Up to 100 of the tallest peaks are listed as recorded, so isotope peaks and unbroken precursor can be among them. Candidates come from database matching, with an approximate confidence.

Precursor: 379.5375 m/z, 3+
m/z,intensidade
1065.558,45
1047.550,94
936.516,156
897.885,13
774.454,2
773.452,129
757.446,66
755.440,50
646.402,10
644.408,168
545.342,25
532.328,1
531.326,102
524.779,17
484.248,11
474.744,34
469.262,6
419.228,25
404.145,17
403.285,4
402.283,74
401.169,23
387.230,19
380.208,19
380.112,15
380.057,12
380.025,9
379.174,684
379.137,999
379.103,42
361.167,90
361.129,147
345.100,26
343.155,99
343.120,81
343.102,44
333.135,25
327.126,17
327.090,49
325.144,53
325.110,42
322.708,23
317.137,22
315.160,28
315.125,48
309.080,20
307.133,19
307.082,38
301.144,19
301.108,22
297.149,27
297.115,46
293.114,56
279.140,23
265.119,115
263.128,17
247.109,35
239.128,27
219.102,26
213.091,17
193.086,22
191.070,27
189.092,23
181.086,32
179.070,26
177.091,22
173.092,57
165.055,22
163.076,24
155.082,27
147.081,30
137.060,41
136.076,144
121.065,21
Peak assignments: {"136.076": "Y immonium", "173.092": "a2", "322.708": "y5^2", "387.230": "y6^2", "402.283": "y3", "403.285": "y3 13C", "531.326": "y4", "532.328": "y4 13C", "644.408": "y5", "755.440": "y6-H2O", "773.452": "y6", "774.454": "y6 13C", "936.516": "y7", "1047.550": "y8-H2O", "1065.558": "y8"}
Ranking:
  AEYELEKRV: 99%
Calculated mass: 1135.5873 Da | Explained intensity: 23% | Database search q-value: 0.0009 | Observed mass: 1135.591 Da | Stretches of unproven order: K7-V9

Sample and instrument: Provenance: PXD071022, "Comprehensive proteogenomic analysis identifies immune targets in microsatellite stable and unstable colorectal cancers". Organism: Homo sapiens. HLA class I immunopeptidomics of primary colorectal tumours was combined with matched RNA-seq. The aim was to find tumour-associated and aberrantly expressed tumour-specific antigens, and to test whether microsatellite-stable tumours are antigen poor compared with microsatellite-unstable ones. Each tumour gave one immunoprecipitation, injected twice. Conditions of this sample: material: primary tumor tissue (large intestine); clinical group: mucinous adenocarcinoma; extract: HLA class I peptides (W6/32 immunoprecipitation). The peptides went into the measurement without being digested by a protease. Instrument = Orbitrap Ascend.